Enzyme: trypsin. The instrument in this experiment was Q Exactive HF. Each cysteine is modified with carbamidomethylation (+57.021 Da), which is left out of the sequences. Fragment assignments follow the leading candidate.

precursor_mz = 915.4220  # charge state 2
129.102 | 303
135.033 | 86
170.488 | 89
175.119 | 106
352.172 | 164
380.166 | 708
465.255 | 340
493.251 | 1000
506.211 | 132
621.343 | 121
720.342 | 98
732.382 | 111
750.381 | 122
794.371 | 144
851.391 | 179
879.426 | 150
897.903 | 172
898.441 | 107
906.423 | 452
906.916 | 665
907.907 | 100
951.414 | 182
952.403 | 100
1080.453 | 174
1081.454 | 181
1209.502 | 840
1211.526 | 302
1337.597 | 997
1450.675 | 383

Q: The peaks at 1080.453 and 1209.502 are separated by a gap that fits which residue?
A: The difference is 129.049, which corresponds to glutamate (E), residue mass 129.043.

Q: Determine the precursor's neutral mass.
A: In daltons, 1828.829, from (m/z − 1.00728) × 2.

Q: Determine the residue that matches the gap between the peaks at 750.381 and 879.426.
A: With a residue mass of 129.043, glutamate (E) matches the gap of 129.045.

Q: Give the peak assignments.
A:
- y1, 175.119
- a5, 352.172
- b5, 380.166
- a6, 465.255
- b6, 493.251
- y4, 506.211
- b7, 621.343
- y6, 720.342
- b8-H2O, 732.382
- b8, 750.381
- y13²⁺, 794.371
- y15²⁺, 851.391
- b9, 879.426
- precursor-H2O²⁺, 906.423
- precursor-NH3²⁺, 906.916
- y8, 951.414
- y9, 1080.453
- y9+i, 1081.454
- y10, 1209.502
- b12, 1211.526
- y11, 1337.597
- y12, 1450.675

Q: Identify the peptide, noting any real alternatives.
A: GAGGHLKEECATLNGCR, probability 99%

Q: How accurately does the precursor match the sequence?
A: Expected m/z 915.4227; deviation -0.8 ppm.

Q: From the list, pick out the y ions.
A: y1, y4, y6, y8, y9, y10, y11, y12, y13 and y15.

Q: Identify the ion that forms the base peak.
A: At m/z 493.251: b6, corresponding to the first 6 residues (GAGGHL), charge 1+.